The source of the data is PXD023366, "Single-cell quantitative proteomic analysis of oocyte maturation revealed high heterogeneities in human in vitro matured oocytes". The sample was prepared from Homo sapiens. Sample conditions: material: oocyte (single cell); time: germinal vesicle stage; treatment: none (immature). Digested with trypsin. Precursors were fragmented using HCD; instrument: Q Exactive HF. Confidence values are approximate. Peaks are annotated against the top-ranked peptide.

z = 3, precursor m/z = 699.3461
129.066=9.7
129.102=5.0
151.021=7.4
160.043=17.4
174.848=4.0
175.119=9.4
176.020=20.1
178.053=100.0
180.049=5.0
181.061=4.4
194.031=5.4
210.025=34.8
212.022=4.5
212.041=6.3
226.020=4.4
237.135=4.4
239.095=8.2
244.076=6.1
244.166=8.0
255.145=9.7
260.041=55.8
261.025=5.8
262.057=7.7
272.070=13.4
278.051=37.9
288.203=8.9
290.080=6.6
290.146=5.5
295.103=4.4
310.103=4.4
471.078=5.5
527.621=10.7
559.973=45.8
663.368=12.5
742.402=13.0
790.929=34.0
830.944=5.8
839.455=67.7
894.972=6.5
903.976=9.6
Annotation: 175.119: y1 +R, 288.203: y2 +I, 663.368: y13++, 742.402: y15++ +SA, 790.929: y16++ +P, 839.455: y17++ +P, 559.973: y17+++, 903.976: y18++ +E, 290.080: b2 +EC(+57.02), 830.944: y17-NH3++, 894.972: y18-H2O++, 272.070: b2-H2O
Proposed peptides: {"EC(+57.02)EPPSAGAAVTARPGQEIR": "90%"}
Mods: carbamidomethylation on C2 | Elemental formula: C86H142N28O31S | Calculated monoisotopic mass: 2095.0117 Da | Precursor mass error: +2.3 ppm | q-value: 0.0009 | From protein: Endoplasmic reticulum junction formation protein lunapark (LNPK, Q9C0E8) | Position in protein: 148-167 | Neutral mass: 2095.016 Da